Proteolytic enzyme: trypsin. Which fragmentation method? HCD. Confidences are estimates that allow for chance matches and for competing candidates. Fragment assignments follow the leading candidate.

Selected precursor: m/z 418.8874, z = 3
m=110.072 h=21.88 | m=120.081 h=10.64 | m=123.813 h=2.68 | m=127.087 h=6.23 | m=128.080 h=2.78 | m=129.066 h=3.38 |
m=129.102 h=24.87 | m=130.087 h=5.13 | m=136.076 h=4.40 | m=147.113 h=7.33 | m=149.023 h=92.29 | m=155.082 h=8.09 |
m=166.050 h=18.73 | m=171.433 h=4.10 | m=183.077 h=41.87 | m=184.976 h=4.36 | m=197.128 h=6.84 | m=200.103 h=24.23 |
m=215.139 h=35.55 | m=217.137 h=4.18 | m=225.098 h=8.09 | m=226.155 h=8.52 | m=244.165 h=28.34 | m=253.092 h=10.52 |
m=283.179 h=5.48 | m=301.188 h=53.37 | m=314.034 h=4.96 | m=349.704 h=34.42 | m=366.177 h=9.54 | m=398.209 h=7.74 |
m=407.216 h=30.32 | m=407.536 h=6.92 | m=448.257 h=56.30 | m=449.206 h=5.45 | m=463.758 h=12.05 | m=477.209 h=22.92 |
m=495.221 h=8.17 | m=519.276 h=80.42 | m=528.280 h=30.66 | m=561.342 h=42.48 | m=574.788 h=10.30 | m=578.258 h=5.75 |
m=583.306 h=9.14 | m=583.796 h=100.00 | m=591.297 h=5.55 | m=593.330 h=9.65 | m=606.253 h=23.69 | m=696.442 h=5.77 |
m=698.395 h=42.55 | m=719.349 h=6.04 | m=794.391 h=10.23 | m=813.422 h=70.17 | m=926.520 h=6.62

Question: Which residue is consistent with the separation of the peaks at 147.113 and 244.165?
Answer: For a gap of 97.052, the match is proline (P), with residue mass 97.053.

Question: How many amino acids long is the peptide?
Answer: Peptide length = 11 residues.

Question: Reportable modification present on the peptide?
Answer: Yes. Modification list: deamidation on N5.

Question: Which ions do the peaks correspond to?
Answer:
110.072 imm H
120.081 imm F
127.087 internal GP-CO
129.102 y1-H2O
130.087 y1-NH3
147.113 y1
155.082 internal GP
183.077 b2-NH3
200.103 b2
225.098 internal N(deam)H-CO
226.155 y2-H2O
244.165 y2
253.092 internal N(deam)H
283.179 y3-H2O
301.188 y3
349.704 y6(2+)
366.177 internal IN(deam)H
407.216 y7(2+)
448.257 y4
463.758 y8(2+)
495.221 internal EIN(deam)H
519.276 y9-H2O(2+)
528.280 y9(2+)
561.342 y5
583.306 y10-H2O(2+)
583.796 y10-NH3(2+)
698.395 y6
813.422 y7
926.520 y8

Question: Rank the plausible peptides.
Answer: AQEIN(deam)HLFGPK (prob. 99%)